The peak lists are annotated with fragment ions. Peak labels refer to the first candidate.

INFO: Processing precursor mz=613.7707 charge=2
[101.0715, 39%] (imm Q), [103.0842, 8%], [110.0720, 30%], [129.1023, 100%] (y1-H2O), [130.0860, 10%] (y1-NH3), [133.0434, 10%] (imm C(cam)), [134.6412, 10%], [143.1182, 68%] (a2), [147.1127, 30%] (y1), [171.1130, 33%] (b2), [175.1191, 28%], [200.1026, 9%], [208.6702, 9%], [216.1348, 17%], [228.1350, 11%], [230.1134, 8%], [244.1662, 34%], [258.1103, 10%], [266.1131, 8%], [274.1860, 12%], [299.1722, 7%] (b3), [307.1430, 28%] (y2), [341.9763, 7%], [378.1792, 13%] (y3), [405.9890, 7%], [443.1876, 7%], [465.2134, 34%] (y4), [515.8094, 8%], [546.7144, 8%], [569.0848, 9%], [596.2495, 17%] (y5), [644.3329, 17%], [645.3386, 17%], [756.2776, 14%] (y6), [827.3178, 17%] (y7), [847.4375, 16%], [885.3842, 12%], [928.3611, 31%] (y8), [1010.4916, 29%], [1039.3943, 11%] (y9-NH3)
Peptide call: VAQTAC[Carbamidomethyl]MSAC[Carbamidomethyl]K
Confidence: 99%
Other candidates: none
Mods: carbamidomethylation on C6 and carbamidomethylation on C10
Formula: C47H83N15O17S3
Monoisotopic mass: 1225.5253 Da
Error: +1.2 ppm
Matched intensity: 58%
Bonds covered: 9 of 10
Protein: Exocyst complex component 6B (EXOC6B, Q9Y2D4)
Protein's organism: Homo sapiens
Measured neutral mass: 1225.527 Da
Residues whose order the peaks leave open: V1-A2

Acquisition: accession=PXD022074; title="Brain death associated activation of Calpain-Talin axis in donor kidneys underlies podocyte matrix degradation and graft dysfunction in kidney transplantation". Sample source (organism): Homo sapiens. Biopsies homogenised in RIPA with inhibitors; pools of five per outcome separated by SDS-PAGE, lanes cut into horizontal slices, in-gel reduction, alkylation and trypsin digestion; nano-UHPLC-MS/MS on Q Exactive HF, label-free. Protease for the digest: trypsin. Run on Q Exactive HF.